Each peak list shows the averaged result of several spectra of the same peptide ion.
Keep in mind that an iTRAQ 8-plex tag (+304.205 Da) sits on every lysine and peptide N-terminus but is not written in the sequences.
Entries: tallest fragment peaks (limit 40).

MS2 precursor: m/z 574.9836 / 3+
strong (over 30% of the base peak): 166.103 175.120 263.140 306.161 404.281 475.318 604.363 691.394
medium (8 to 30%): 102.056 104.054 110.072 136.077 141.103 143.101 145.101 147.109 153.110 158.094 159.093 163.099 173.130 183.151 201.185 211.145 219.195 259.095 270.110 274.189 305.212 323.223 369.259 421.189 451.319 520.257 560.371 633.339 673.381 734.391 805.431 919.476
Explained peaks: 175.12 = y1+ +R; 306.16 = y2+ +M; 421.19 = y3+ +D; 520.26 = y4+ +V; 633.34 = y5+ +L; 734.39 = y6+ +T; 805.43 = y7+ +A; 919.48 = y8+ +N; 404.28 = b1+ +V; 475.32 = b2+ +A; 604.36 = b3+ +E; 691.39 = b4+ +S; 158.09 = y1-NH3+; 673.38 = b4-H2O+; 102.06 = imm. E; 104.05 = imm. M; 305.21 = tag ion
Best hit: VAESLNATLVDMR - firm, 99%
Theoretical neutral mass: 1721.9289 Da; Protein: 1-deoxy-D-xylulose-5-phosphate synthase (dxs, P77488); Position in protein: 521-533; Species: Escherichia coli; Order not shown by the fragments: none

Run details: The sample material stems from Escherichia coli. The spectra were recorded with HCD fragmentation.